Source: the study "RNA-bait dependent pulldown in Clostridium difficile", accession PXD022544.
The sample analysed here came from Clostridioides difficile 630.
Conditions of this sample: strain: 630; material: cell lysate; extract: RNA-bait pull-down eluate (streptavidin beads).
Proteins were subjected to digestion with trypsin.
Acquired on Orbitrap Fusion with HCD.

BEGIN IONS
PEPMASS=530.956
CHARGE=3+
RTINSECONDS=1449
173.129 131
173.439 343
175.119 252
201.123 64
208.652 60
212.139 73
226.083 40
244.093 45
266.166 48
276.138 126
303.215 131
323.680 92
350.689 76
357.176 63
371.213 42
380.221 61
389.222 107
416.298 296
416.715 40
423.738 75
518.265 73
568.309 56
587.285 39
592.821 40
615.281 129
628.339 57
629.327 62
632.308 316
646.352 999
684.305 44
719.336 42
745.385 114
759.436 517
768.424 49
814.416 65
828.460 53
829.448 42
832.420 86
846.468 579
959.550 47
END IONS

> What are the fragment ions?
int. LS-28 = 173.129 | y(1) = 175.119 | int. LS = 201.123 | y(3)^2 = 208.652 | b(2)-64 = 212.139 | int. EN-18 = 226.083 | int. EN = 244.093 | y(4)^2 = 266.166 | b(2) = 276.138 | y(2) = 303.215 | y(5)^2 = 323.680 | int. IEN = 357.176 | b(3)-18 = 371.213 | y(6)^2 = 380.221 | b(3) = 389.222 | y(3) = 416.298 | b(7)^2 = 416.715 | y(7)^2 = 423.738 | b(4) = 518.265 | b(5)-64 = 568.309 | y(10)-18^2 = 592.821 | b(5)-17 = 615.281 | y(5)-18 = 628.339 | y(5)-17 = 629.327 | b(5) = 632.308 | y(5) = 646.352 | b(6) = 745.385 | y(6) = 759.436 | b(7)-64 = 768.424 | b(7)-18 = 814.416 | y(7)-18 = 828.460 | y(7)-17 = 829.448 | b(7) = 832.420 | y(7) = 846.468 | y(8) = 959.550

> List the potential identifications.
M[Oxidation]KIENLSIDDIKR, confident, 99%

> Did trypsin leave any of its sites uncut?
No cut occurred after K2 and K12, so the count is 2.

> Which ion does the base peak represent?
m/z 646.352 is assigned as y(5), that is, the last 5 residues (DDIKR), charge 1+.